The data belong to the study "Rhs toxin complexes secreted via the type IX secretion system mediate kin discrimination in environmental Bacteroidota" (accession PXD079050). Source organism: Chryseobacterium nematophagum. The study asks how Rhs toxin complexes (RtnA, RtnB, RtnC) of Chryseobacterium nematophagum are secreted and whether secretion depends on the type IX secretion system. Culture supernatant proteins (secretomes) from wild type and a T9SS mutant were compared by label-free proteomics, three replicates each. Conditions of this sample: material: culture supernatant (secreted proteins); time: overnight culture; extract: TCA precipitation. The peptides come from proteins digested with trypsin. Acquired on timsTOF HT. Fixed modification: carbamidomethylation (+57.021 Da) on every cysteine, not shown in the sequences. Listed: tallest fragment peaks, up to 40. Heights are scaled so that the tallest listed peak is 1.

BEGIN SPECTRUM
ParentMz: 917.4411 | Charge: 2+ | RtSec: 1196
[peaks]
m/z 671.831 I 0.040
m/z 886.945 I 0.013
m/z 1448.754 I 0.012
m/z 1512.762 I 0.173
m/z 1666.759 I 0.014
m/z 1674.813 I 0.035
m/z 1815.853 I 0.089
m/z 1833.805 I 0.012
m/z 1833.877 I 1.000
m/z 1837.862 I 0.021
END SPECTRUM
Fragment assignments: 1833.88 -> precursor+
Proposed sequence: QRLENPSNQQEAEYK, 0.60